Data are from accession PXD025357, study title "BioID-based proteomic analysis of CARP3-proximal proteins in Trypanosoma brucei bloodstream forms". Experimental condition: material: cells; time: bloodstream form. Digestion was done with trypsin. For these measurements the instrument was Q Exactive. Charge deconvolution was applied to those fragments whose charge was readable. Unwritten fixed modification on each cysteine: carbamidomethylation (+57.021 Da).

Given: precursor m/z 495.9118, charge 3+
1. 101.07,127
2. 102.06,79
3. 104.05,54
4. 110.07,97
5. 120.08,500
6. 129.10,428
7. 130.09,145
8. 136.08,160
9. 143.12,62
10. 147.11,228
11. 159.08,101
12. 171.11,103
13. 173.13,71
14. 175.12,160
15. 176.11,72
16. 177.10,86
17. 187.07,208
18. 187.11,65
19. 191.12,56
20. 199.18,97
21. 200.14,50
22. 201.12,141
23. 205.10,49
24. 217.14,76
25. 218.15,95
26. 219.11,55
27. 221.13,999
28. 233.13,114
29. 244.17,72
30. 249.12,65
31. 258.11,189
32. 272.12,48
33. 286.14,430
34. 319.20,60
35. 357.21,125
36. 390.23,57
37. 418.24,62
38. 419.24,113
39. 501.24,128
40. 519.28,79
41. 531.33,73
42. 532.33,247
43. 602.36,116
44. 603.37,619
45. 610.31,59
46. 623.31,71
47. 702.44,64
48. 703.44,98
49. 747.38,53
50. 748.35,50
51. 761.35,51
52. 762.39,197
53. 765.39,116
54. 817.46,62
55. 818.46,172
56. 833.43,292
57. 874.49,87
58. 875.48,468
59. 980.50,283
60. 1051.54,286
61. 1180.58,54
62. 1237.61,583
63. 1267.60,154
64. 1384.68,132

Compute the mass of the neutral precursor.
1484.714 Da, found by subtracting 1.00728 from the m/z and multiplying the difference by 3.

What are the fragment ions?
221.13 -> a2 | 1237.61 -> y12 | 120.08 -> immonium F | 129.10 -> y1-H2O | 833.43 -> y8 | 1051.54 -> y10 | 980.50 -> y9 | 147.11 -> y1 | 187.07 -> GE internal | 762.39 -> y7 | 258.11 -> GEA internal | 130.09 -> y1-NH3 | 201.12 -> y2-NH3 | 1384.68 -> y13 | 159.08 -> GE-CO internal | 218.15 -> y2 | 177.10 -> FG-CO internal | 519.28 -> y5 | 102.06 -> immonium E | 187.11 -> y4-NH3²⁺ | 249.12 -> b2 | 418.24 -> AFAK internal | 319.20 -> y3 | 610.31 -> y12-H2O²⁺ | 390.23 -> y4 | 191.12 -> AF-CO internal | 219.11 -> AF internal | 1180.58 -> y11 | 200.14 -> y2-H2O | 205.10 -> FG internal

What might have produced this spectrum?
TFGEAFAKDEATAK
Confidence: very strong
Other contenders: none in contention

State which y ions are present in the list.
y1, y2, y3, y4, y5, y7, y8, y9, y10, y11, y12 and y13.

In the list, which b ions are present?
b2.

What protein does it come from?
non-specific serine/threonine protein kinase (Tb10.70.0960, Q38B10), residues 14 to 27 (other genes whose proteins hold it: 1).

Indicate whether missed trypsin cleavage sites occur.
1; cleavage was missed after K8.